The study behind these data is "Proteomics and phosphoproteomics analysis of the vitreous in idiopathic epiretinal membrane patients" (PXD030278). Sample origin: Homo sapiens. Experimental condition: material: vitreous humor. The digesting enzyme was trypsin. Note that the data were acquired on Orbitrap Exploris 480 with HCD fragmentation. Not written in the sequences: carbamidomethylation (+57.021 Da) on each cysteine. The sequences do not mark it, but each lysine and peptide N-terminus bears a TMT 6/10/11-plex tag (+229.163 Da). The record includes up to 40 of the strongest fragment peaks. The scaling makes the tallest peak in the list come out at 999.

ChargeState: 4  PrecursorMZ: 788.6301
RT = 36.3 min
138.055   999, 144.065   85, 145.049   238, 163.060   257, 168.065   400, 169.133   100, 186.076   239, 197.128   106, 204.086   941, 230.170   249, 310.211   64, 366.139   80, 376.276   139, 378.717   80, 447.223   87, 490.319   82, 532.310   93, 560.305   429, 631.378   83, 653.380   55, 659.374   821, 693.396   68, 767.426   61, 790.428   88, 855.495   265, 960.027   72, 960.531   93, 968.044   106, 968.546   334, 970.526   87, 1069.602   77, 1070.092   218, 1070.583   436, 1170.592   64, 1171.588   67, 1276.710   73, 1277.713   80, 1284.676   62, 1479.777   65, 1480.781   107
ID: no peptide assigned